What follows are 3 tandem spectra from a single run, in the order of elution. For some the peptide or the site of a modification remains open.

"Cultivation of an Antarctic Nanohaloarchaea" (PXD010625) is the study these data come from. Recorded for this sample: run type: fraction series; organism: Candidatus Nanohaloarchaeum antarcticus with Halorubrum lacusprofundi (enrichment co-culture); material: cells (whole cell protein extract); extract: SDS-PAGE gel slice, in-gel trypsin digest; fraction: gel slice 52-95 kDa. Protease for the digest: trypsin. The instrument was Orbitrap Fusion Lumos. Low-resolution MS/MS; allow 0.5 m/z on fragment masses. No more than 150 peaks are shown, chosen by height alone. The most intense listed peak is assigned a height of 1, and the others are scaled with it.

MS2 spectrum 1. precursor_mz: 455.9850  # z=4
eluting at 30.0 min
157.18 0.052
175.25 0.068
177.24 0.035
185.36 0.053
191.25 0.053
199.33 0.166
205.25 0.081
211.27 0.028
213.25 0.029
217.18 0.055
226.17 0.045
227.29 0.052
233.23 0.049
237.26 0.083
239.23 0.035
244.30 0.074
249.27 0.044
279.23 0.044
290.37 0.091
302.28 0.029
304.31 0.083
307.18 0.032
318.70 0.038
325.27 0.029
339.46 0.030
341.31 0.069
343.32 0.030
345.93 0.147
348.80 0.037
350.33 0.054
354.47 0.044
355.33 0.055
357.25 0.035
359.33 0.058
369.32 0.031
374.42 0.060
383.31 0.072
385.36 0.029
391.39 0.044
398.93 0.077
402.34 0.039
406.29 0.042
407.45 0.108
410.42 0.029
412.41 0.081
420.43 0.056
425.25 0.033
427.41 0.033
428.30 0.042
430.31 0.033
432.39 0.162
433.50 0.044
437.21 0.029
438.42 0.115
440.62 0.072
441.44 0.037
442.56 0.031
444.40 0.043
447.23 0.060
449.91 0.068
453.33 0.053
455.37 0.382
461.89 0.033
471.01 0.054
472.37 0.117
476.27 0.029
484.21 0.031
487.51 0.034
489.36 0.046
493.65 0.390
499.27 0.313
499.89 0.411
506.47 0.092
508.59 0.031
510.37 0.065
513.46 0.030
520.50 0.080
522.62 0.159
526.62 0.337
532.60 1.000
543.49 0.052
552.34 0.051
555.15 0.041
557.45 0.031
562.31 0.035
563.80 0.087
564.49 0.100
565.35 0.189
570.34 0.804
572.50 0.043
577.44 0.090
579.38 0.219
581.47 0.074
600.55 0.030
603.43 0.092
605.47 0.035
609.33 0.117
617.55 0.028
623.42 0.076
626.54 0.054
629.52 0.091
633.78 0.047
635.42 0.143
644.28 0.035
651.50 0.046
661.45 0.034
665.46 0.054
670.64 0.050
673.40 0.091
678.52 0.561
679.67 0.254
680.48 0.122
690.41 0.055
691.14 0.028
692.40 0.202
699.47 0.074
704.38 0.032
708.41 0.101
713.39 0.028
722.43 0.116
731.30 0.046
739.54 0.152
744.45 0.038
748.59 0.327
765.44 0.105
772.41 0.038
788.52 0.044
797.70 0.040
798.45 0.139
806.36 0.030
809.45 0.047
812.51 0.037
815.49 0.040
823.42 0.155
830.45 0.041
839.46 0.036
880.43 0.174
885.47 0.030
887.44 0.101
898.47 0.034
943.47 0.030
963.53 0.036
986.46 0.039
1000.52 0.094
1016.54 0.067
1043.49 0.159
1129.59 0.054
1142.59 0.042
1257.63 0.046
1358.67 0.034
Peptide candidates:
#1 LIVHTD(cam)VYDEFKER	25%
#2 LIVH(cam)TDVYDEFKER	20%
#3 LIVHTDVYD(cam)EFKER	15%
#4 LIVHTDVYDE(cam)FKER	10%
Positional isomers that this scan does not fully resolve.
Ion assignments under the best match: 175.25 -> y1, 199.33 -> a2, 227.29 -> b2, 290.37 -> y4(2+), 304.31 -> y2, 412.41 -> y6(2+), 432.39 -> y3, 433.50 -> y3 13C, 493.65 -> y7(2+), 499.89 -> b8(2+), 532.60 -> y12(3+), 564.49 -> b5, 570.34 -> y13(3+), 579.38 -> y4, 629.52 -> y9(2+), 708.41 -> y5, 739.54 -> y11-H2O(2+), 748.59 -> y11(2+), 823.42 -> y6, 986.46 -> y7, 1257.63 -> y9, 1358.67 -> y10

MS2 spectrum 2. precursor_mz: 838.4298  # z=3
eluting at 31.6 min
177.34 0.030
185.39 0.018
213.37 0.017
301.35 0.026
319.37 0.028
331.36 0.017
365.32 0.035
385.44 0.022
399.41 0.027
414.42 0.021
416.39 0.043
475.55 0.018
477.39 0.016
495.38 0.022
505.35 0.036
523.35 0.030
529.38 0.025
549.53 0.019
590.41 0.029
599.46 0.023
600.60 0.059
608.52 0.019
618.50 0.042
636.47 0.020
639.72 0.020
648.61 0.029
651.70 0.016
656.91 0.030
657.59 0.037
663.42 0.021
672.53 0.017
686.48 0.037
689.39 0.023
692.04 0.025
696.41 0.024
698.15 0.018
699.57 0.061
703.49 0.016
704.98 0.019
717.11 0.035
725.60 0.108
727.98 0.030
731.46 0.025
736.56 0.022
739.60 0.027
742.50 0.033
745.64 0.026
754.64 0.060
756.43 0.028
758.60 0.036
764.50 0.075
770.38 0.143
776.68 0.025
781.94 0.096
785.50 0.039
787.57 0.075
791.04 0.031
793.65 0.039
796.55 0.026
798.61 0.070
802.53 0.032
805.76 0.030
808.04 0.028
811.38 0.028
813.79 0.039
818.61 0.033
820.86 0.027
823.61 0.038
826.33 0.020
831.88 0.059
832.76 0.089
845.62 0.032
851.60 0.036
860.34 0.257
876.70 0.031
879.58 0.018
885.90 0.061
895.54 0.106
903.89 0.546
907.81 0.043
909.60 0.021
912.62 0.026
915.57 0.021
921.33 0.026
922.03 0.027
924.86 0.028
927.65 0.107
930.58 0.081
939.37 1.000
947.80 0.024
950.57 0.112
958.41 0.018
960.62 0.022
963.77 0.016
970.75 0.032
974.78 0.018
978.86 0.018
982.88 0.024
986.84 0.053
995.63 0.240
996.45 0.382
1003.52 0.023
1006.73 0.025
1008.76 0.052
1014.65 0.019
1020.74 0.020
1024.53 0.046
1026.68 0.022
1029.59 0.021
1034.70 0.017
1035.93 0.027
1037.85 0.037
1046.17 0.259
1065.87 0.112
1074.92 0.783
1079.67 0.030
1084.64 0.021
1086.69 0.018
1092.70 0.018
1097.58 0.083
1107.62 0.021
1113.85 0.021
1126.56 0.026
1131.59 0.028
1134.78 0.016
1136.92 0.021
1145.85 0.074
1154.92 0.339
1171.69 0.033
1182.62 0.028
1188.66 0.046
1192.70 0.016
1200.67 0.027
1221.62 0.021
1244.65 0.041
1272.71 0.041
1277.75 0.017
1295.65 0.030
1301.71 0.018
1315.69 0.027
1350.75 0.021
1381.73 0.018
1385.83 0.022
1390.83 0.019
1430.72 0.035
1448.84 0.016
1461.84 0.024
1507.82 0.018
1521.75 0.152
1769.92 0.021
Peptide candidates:
#1 GFC(cam)GTIASGVIHRNDEVVALPSGR via the M+1 peak	99%
Molecular formula: C107H174N34O34S
Order not fixed by the main ion series: G1-F2, G9-V10, R13-D15, V18-A19, S22-R24
Ion assignments: 319.37 -> y3, 365.32 -> b3, 416.39 -> y4, 523.35 -> b5, 529.38 -> y5, 636.47 -> b6, 689.39 -> b7-H2O, 699.57 -> y7, 725.60 -> y13(2+), 770.38 -> y22(3+), 781.94 -> y14(2+), 793.65 -> b15(2+), 798.61 -> y8, 860.34 -> y16(2+), 903.89 -> y17(2+), 909.60 -> y9-H2O, 927.65 -> y9, 939.37 -> y18(2+), 950.57 -> b10, 995.63 -> y19(2+), 1046.17 -> y20(2+), 1065.87 -> y21-H2O(2+), 1074.92 -> y21(2+), 1097.58 -> b21(2+), 1154.92 -> y22(2+), 1200.67 -> b12

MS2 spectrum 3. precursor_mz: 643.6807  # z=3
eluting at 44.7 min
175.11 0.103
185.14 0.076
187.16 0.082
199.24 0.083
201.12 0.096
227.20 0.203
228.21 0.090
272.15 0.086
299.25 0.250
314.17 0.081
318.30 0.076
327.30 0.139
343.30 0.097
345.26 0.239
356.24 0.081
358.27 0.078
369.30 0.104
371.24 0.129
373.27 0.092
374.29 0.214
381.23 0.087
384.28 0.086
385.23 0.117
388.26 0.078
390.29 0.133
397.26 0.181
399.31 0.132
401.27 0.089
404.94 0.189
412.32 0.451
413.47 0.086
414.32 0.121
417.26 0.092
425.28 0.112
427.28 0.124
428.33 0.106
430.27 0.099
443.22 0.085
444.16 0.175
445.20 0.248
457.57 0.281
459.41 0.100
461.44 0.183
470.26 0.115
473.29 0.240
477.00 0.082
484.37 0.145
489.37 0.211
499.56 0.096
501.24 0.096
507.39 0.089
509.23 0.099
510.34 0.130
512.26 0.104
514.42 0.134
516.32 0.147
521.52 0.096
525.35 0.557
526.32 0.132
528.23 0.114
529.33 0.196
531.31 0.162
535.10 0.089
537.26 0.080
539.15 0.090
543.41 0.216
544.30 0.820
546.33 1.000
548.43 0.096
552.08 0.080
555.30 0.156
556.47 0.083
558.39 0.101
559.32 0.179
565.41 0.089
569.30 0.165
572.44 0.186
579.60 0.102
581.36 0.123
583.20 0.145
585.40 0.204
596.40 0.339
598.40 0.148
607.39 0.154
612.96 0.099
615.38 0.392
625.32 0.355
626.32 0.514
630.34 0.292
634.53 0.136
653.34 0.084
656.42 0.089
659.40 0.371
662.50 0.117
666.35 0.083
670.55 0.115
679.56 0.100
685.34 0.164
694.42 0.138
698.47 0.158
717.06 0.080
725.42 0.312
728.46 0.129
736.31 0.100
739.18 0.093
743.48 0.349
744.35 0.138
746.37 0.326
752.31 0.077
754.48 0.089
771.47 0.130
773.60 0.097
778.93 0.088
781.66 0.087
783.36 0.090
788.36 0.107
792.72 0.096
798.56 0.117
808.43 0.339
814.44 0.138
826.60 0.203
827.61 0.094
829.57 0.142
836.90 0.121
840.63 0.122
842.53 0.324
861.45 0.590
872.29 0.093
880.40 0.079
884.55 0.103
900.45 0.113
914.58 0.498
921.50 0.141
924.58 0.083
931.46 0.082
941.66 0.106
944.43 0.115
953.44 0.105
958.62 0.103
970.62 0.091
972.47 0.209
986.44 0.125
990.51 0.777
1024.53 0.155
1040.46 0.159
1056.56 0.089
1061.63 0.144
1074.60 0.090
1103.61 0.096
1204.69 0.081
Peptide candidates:
#1 (cam)-VAAIIAETIEDSLGVNTR	75%
Ion assignments: 175.11 -> y1, 299.25 -> b3, 390.29 -> y3, 412.32 -> b4, 413.47 -> b4 13C, 470.26 -> b9(2+), 489.37 -> y4, 507.39 -> b5-H2O, 525.35 -> b5, 526.32 -> b5 13C, 529.33 -> y5-NH3, 546.33 -> y5, 596.40 -> b6, 659.40 -> y6, 725.42 -> b7, 728.46 -> y7-H2O, 746.37 -> y7, 808.43 -> b8-H2O, 861.45 -> y8, 990.51 -> y9, 1103.61 -> y10, 1204.69 -> y11